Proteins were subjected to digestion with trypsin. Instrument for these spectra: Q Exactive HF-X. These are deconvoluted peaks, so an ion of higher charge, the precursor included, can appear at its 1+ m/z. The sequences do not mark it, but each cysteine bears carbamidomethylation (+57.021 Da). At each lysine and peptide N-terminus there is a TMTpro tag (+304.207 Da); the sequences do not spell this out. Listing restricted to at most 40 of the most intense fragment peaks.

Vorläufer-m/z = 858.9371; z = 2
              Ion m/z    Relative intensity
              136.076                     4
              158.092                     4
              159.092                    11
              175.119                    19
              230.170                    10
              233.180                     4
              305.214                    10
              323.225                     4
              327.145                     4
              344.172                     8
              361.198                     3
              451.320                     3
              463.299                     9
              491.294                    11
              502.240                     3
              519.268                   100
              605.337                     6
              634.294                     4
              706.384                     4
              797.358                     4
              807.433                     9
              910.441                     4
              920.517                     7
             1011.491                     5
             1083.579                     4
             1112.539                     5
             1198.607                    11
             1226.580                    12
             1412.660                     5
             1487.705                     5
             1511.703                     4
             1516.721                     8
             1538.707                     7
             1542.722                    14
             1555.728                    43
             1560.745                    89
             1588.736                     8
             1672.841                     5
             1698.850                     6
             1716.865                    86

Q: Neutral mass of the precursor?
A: Using (m/z − 1.00728) × 2, the mass is 1715.860 Da.

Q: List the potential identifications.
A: WNTTLYDGTWR (secure, 99%)

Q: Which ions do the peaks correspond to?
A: 175.119 [y1] | 361.198 [y2] | 519.268 [y4] | 634.294 [y5] | 797.358 [y6] | 910.441 [y7] | 1011.491 [y8] | 1112.539 [y9] | 1226.580 [y10] | 491.294 [b1] | 605.337 [b2] | 706.384 [b3] | 807.433 [b4] | 920.517 [b5] | 1083.579 [b6] | 1198.607 [b7] | 158.092 [y1-NH3] | 344.172 [y2-NH3] | 502.240 [y4-NH3] | 463.299 [a1] | 1716.865 [parent] | 136.076 [Imm-Y] | 159.092 [Imm-W] | 305.214 [whole tag]

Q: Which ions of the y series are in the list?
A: y1, y2, y4, y5, y6, y7, y8, y9 and y10.

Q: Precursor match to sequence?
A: Expected m/z 858.9369; deviation +0.3 ppm.

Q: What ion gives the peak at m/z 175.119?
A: m/z 175.119 is y1: the last residue (R), charge 1+.